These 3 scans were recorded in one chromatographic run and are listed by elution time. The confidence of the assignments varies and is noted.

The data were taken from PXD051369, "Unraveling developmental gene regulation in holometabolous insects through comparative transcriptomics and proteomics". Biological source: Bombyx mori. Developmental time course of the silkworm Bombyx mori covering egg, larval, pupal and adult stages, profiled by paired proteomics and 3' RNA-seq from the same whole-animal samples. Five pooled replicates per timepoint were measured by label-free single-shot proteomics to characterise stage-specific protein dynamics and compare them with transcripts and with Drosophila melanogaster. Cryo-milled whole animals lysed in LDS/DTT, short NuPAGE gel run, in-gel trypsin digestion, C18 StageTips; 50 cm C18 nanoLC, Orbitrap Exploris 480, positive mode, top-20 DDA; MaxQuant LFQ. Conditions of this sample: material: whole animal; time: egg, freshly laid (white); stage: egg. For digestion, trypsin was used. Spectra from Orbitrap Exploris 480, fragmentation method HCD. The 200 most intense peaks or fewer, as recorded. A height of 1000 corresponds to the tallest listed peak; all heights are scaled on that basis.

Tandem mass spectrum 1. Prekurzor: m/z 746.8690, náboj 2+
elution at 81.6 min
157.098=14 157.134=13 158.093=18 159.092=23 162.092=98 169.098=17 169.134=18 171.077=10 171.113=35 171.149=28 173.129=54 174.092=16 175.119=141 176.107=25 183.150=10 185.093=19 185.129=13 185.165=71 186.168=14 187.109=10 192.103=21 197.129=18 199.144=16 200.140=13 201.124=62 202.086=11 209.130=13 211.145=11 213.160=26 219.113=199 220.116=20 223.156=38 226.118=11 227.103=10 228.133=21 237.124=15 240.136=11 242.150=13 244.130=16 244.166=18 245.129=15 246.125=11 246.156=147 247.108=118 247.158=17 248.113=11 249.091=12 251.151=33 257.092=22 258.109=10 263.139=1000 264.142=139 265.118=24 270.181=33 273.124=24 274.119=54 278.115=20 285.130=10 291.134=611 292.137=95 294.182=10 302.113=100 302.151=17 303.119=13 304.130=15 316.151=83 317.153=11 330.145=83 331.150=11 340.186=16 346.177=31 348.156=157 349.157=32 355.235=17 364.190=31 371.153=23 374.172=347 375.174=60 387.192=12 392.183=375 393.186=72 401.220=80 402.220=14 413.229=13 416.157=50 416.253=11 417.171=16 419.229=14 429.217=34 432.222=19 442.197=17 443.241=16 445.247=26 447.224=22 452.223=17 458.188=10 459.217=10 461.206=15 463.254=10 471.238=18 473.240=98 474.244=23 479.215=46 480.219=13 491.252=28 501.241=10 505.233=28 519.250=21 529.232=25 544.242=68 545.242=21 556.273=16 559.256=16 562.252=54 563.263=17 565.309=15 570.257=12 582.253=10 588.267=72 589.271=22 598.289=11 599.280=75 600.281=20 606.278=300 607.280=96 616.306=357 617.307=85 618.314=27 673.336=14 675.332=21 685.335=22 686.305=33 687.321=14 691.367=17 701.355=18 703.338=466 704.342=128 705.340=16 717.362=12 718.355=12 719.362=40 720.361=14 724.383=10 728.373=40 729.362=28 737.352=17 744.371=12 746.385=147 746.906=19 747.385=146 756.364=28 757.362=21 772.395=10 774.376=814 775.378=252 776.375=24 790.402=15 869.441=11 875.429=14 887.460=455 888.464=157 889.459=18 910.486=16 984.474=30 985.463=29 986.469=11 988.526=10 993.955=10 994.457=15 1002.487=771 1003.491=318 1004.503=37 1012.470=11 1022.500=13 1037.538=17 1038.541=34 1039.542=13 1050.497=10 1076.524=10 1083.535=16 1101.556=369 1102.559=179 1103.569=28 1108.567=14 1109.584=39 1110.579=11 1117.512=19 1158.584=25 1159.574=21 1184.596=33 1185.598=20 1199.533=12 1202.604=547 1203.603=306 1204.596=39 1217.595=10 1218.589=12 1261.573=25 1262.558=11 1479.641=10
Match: (+26)-TYTVDIASPSGEAR (fair, 70%)
What each peak is:
263.14  a2
774.38  y8
1002.49  y10
291.13  b2
1202.60  y12
703.34  y7
887.46  y9
392.18  b3
1101.56  y11
616.31  y6
374.17  b3-18
1003.49  y10+i
1203.60  y12+i
606.28  b5
775.38  y8+i
1102.56  y11+i
888.46  y9+i
246.16  y2
175.12  y1
264.14  a2+i
704.34  y7+i
247.11  internal-YT-18
473.24  b4-18
607.28  b5+i
292.14  b2+i
617.31  y6+i
316.15  internal-TVD
599.28  y6-17
393.19  b3+i
588.27  b5-18
201.12  internal-TV
375.17  b3-18+i
173.13  internal-TV-28
479.22  internal-YTVD
719.36  b6
1004.50  y10+2i
686.31  y7-17
1184.60  y12-18
364.19  a3
984.47  y10-18
985.46  y10-17
756.36  y8-18
491.25  b4
1103.57  y11+2i
618.31  y6+2i
273.12  b2-18
776.38  y8+2i
265.12  internal-YT
474.24  b4-18+i
589.27  b5-18+i
519.25  y5
757.36  y8-18+i
1185.60  y12-18+i
600.28  y6-17+i
432.22  y4
185.09  internal-SP
158.09  y1-17
701.36  b6-18
889.46  y9+2i
247.16  y2+i
442.20  internal-PSGEA
691.37  a6
705.34  y7+2i
237.12  internal-YT-28
790.40  b7
157.10  internal-SP-28
720.36  b6+i
480.22  internal-YTVD+i
185.13  internal-IA
157.13  internal-IA-28
248.11  internal-YT-18+i
317.15  internal-TVD+i
986.47  y10-17+i
463.25  a4
772.40  b7-18
258.11  internal-GEA
501.24  y5-18

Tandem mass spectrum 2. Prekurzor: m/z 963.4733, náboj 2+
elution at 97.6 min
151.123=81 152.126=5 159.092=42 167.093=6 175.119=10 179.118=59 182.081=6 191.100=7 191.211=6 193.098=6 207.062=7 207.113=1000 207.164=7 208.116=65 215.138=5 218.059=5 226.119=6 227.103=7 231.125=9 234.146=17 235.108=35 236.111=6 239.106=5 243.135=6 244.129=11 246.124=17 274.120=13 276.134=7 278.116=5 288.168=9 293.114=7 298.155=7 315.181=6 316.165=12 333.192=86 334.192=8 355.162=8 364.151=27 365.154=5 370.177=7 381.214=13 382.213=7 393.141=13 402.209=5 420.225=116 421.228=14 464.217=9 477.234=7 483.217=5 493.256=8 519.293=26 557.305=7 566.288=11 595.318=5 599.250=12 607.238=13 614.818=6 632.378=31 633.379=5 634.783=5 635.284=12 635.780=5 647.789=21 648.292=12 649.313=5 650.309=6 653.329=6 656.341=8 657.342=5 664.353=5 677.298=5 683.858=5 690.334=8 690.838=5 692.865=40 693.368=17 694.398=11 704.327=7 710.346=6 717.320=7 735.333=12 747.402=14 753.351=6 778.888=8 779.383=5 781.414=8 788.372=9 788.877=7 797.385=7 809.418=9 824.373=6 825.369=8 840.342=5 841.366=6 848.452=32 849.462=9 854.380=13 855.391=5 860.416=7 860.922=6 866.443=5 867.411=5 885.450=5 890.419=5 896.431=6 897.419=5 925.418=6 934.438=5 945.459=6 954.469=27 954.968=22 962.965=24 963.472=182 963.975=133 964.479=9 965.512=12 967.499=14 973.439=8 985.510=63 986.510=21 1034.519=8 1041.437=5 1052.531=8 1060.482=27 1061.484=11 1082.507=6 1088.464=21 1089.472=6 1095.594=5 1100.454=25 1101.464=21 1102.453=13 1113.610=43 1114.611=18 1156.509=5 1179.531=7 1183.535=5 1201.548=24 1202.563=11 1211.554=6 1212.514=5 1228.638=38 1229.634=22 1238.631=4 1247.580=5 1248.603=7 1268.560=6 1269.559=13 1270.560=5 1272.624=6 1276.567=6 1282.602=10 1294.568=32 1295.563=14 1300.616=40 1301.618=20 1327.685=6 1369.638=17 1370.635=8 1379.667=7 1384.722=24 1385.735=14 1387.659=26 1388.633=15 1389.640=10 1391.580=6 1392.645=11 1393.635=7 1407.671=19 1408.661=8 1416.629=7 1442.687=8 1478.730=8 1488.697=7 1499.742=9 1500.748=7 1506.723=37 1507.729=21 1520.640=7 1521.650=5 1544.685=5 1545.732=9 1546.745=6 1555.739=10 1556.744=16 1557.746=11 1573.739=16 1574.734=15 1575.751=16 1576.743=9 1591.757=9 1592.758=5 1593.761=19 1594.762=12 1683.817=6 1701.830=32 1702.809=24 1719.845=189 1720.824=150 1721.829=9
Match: no confident match

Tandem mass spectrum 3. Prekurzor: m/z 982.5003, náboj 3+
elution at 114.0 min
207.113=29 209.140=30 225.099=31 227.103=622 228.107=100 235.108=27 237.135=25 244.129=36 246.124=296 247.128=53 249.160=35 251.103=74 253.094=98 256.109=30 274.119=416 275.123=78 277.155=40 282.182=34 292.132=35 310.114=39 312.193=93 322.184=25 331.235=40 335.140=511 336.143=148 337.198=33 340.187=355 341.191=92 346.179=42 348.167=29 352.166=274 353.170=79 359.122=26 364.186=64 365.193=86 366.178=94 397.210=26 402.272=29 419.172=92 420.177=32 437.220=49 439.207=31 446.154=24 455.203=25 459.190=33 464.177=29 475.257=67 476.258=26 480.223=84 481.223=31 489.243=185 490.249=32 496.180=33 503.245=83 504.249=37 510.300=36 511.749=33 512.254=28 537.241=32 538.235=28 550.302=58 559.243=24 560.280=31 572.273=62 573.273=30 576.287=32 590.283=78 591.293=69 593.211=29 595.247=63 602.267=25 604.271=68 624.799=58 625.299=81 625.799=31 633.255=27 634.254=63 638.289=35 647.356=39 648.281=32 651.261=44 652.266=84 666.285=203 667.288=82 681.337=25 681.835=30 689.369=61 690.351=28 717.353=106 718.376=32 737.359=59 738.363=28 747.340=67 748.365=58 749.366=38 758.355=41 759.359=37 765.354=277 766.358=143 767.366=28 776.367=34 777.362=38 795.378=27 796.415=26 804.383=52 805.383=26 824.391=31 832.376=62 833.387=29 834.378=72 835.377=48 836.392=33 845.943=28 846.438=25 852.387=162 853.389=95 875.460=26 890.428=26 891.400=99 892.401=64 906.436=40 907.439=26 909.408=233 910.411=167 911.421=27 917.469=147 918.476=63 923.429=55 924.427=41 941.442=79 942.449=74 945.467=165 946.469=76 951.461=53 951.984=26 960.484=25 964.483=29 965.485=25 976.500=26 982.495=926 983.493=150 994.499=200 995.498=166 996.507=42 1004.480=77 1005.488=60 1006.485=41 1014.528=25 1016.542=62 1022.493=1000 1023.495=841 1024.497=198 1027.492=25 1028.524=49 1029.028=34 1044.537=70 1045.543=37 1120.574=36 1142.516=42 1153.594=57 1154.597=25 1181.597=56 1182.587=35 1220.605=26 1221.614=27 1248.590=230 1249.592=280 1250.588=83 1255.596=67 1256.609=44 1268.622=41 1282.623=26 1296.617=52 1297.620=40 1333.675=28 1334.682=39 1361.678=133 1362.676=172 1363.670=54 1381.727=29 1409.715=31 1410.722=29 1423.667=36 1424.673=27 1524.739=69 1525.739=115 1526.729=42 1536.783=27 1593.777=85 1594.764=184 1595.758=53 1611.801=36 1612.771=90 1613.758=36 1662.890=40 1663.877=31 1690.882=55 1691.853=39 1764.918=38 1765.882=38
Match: FSNDEIALHDLPAIIDHVLDIS(fo)GQER (tentative, 40%)
What each peak is:
982.50  p^3
489.24  y4
945.47  y8
717.35  y6
946.47  y8+i
1044.54  y9
604.27  y5
1255.60  b11
832.38  y7
1181.60  y10
1690.88  y15
951.46  b17^2
1296.62  y11
1028.52  y18^2
1256.61  b11+i
1142.52  b10
1297.62  y11+i
1045.54  y9+i
1120.57  y20^2
1423.67  b13
1029.03  y18^2+i
490.25  y4+i
1409.72  y12
207.11  a2
464.18  b4
593.21  b5
1410.72  y12+i
845.94  y15^2
235.11  b2
1536.78  b14
1424.67  b13+i
976.50  p-18^3
890.43  b8
1220.61  b22-17^2
846.44  y15^2+i
1027.49  b9